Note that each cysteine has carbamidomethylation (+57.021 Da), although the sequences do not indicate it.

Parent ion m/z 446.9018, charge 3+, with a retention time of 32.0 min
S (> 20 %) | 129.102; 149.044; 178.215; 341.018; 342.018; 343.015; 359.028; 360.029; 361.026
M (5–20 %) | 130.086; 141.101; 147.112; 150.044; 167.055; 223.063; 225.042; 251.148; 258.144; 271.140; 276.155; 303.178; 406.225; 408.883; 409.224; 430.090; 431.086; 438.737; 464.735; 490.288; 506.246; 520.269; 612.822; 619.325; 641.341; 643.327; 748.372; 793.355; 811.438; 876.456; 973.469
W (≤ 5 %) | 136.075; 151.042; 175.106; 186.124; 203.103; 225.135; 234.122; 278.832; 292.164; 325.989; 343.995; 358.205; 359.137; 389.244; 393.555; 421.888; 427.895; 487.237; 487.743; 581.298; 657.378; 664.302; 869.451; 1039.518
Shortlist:
#1 GK(gg)YKEETIEK, 0.90
Elemental formula: C58H95N15O21
Precursor error: +0.7 ppm
Share of listed intensity explained: 20%
Cleavages seen: 9 of 9
Source protein: Large ribosomal subunit protein uL24 (RPL26, P61254)
Position in protein: 133-142
Species: Homo sapiens
Observed mass: 1337.684 Da
Order taken from the database: none
Peak assignments: y1-H2O 129.102 | y1-NH3 130.086 | Y immonium 136.075 | y1 147.112 | y2-H2O 258.144 | y2 276.155 | y3 389.244 | y9³⁺ 427.895 | y7²⁺ 438.737 | y4 490.288 | y8²⁺ 520.269 | y5 619.325 | y9²⁺ 641.341 | y6 748.372 | y7 876.456 | y8 1039.518

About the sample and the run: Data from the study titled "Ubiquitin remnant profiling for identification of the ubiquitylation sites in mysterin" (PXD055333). Organism(s): Homo sapiens. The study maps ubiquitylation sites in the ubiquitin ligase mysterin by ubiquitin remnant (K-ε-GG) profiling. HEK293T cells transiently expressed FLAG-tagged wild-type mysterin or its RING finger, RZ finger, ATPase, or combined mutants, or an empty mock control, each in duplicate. Experimental condition: strain: HEK293T; material: cells; genotype: mysterin RZ finger mutant (H4509A) overexpression; extract: K-ε-GG ubiquitin remnant peptide enrichment. The peptides come from proteins digested with trypsin. Acquisition: HCD on Orbitrap Fusion Lumos.